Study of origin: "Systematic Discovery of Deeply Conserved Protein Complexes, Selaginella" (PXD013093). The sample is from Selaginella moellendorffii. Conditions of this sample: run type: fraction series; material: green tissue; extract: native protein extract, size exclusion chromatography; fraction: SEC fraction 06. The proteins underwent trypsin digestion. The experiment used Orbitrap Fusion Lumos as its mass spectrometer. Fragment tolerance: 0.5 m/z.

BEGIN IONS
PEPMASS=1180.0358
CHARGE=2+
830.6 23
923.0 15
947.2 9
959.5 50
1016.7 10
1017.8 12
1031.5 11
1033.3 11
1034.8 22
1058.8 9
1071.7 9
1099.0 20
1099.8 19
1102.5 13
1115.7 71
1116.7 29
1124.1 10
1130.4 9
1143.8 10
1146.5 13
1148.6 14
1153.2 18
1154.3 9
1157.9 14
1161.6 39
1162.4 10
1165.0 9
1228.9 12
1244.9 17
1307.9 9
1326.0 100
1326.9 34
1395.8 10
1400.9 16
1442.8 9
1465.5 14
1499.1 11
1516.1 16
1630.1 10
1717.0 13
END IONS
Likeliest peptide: FFGGSFSNW(+3.99)PIGVESYEFER
Confidence in the match: 90%
Mods: oxidation to kynurenine on W9; Calculated monoisotopic mass: 2358.0593 Da; Intensity explained: 61%; Bond coverage: 10 of 19; From protein: Amine oxidase domain-containing protein (SELMODRAFT_446650, D8ST96); Species: Selaginella moellendorffii; Neutral mass: 2358.057 Da; Stretches of unproven order: G3-F6, S15-R20
Marked peaks: 830.6: y6, 959.5: y7, 1058.8: y8, 1115.7: y9, 1228.9: y10, 1326.0: y11, 1516.1: y12, 1630.1: y13, 1717.0: y14, 1033.3: y18^2+, 1034.8: b9, 1244.9: b11, 1400.9: b13, 1307.9: y11-H2O, 1016.7: b9-H2O, 1017.8: b9-NH3, 1116.7: y9 13C, 1326.9: y11 13C